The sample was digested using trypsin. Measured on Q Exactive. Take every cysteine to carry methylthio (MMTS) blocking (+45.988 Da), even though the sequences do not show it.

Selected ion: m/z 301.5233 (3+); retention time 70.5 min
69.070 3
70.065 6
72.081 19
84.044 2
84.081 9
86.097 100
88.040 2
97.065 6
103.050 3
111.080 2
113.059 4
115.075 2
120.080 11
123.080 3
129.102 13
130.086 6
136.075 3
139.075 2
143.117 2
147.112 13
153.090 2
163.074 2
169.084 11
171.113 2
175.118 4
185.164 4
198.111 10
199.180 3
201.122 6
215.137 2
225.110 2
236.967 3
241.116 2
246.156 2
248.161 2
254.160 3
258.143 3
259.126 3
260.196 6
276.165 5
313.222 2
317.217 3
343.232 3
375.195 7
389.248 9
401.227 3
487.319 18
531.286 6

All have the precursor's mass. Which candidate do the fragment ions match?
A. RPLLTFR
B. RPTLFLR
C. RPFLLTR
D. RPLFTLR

C

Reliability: 95%
Matched peaks: 175.118 y1 | 276.165 y2 | 389.248 y3 | 254.160 b2 | 401.227 b3 | 215.137 int. LT | 70.065 Imm-P | 86.097 Imm-L/I | 120.080 Imm-F